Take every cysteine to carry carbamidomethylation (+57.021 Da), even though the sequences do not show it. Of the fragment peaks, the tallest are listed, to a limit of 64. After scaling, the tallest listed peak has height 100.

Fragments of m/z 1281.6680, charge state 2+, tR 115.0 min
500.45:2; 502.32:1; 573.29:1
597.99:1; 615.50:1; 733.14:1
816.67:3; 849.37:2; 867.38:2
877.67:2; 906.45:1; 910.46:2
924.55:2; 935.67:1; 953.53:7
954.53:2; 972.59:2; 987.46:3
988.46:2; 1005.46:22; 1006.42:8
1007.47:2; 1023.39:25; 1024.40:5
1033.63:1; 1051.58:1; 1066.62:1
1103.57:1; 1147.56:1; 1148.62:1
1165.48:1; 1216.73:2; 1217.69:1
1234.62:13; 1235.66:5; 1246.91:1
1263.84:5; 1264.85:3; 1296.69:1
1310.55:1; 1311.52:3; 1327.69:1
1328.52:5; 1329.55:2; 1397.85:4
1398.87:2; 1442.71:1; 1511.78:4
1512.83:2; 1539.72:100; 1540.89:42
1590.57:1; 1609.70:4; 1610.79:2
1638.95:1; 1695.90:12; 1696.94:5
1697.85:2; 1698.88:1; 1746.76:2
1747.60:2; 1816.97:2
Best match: YIDFQTVGVPPEIMGVGPAYAIPK
Confidence: very likely, 90%
PTMs: none | Molecular formula: C121H184N26O33S | Monoisotopic mass: 2561.3240 Da | Matched intensity: 65% | Bonds covered: 4 of 23 | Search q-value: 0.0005 | Protein match: 3-ketoacyl-CoA thiolase, peroxisomal (POT1, P27796) | Location: 302-325 | Protein's organism: Saccharomyces cerevisiae | Order not shown by the fragments: Y1-V7, G8-V9, P10-M14, G15-V16, G17-K24
Fragment assignments:
849.37	b7-18
867.38	b7
972.59	y10
1005.46	b9-18
1023.39	b9
1024.40	b9 13C
1539.72	y15
1540.89	y15 13C
1695.90	y17
1696.94	y17 13C
1746.76	b16
1747.60	b16 13C

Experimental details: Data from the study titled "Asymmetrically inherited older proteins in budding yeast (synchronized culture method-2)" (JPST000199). The sample was obtained from Saccharomyces cerevisiae. Sample conditions: run type: fraction series; material: daughter cells; time: one synchronized cell cycle from virgin G1 cells; fraction: 4. Protease used: trypsin. The mass spectrometer used for acquisition was LTQ Orbitrap. Low-resolution MS/MS; allow 0.5 m/z on fragment masses.